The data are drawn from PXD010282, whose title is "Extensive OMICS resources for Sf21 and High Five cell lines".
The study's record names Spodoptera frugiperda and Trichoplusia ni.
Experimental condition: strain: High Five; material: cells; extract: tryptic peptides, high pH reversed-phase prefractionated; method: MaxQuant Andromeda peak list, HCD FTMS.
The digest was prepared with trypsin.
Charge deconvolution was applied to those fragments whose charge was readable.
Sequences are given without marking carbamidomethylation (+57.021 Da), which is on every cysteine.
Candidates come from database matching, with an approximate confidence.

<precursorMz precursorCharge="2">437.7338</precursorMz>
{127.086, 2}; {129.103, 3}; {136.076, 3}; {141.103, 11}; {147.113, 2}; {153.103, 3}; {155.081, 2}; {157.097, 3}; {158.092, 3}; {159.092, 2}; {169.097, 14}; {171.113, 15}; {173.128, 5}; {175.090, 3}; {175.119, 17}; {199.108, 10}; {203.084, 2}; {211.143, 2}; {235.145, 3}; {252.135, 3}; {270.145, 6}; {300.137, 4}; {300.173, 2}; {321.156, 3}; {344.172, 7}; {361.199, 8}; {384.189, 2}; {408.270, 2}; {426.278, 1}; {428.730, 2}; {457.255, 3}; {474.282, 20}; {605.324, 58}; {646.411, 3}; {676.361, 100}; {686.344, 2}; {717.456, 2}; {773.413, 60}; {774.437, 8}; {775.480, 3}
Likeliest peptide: TPAMLWR (confident, 99%)
Mods: none
Formula: C40H63N11O9S
Calculated mass: 873.4531 Da
Explained intensity: 87%
Protein match: DNA topoisomerase 2 (LOC113498195, A0A7E5W079)
Organism: Trichoplusia ni
Order not fixed by the main ion series: none
Peaks accounted for: [(676.361, "y5"), (773.413, "y6"), (605.324, "y4"), (474.282, "y3"), (175.119, "y1"), (171.113, "a2"), (169.097, "internal PA"), (141.103, "internal PA-CO"), (199.108, "b2"), (361.199, "y2"), (344.172, "y2-NH3"), (270.145, "b3"), (300.137, "internal PAM"), (175.090, "internal AM-CO"), (252.135, "b3-H2O"), (158.092, "y1-NH3"), (457.255, "y3-NH3"), (159.092, "imm W"), (203.084, "internal AM"), (300.173, "internal LW"), (428.730, "p-H2O^2")]